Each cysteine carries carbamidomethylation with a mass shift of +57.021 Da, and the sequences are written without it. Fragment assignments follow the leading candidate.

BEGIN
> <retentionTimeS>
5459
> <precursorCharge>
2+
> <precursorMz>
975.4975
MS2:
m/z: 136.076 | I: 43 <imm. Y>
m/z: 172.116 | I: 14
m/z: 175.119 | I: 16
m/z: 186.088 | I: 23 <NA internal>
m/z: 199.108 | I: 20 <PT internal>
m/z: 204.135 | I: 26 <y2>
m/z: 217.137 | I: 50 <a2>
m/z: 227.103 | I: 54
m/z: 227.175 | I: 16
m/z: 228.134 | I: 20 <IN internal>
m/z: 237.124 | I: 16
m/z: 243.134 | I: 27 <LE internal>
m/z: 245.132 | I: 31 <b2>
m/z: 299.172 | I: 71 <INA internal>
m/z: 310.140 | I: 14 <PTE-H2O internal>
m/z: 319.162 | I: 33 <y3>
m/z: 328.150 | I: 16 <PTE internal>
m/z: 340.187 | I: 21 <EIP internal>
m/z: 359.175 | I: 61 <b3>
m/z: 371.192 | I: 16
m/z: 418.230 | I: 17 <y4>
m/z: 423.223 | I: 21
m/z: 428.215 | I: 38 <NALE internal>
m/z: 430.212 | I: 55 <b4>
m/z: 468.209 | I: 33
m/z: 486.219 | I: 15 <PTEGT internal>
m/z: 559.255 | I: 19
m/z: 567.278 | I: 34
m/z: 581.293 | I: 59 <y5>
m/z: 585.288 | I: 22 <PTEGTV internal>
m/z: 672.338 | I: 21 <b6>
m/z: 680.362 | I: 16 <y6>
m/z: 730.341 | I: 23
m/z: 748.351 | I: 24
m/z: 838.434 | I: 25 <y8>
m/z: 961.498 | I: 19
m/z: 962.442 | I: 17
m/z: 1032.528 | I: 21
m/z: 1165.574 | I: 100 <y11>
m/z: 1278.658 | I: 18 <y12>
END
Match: MINALEIPTEGTVYVDGK (0.99)
Mods: none
Calculated mass: 1948.9816 Da
Mass error: -0.6 ppm
Matched intensity: 71%
Protein match: Amino acid ABC transporter ATP-binding protein (G0Z31_04700, A0AAP7BYH5)
Protein positions: 46-63
Protein's organism: Staphylococcus aureus
Order not shown by the fragments: M1-I2, L5-E6, P8-E10, G11-T12, G17-K18

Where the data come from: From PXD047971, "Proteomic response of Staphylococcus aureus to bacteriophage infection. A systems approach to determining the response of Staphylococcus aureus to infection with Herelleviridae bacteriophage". The material is from Staphylococcus aureus. The sample: strain: SA191REV (sequence type 239); material: cells; medium: LB. Enzyme: trypsin. Acquisition instrument: Q Exactive HF.